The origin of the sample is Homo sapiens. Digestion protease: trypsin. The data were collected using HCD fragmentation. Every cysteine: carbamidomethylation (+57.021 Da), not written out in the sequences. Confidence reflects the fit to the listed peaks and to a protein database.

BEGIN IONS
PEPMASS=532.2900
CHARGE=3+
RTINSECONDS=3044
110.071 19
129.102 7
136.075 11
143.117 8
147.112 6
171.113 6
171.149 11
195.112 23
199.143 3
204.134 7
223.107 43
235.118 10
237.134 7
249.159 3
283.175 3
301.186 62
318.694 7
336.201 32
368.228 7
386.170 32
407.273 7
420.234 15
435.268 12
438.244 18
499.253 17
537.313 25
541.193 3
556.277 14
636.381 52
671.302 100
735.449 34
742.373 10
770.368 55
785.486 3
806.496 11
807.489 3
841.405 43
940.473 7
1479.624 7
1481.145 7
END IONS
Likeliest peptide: [+43.0058]-TPYLGDVAVVVHPGK
Certainty: 0.99
Modified residues: carbamylation on the N-terminus | Elemental formula: C73H115N19O21 | Protein match: Dihydropyrimidinase-related protein 5 (DPYSL5, Q9BPU6) | Protein positions: 490-504 | Protein's organism: Homo sapiens | Residues the ladder does not order: T1-A8
Marked peaks: 147.11 (y1+), 204.13 (y2+), 301.19 (y3+), 438.24 (y4+), 537.31 (y5+), 636.38 (y6+), 318.69 (y6++), 735.45 (y7+), 368.23 (y7++), 129.10 (y1-H2O+), 283.18 (y3-H2O+), 420.23 (y4-H2O+), 336.20 (internal VVH), 435.27 (internal VVVH), 110.07 (Imm-H), 136.08 (Imm-Y)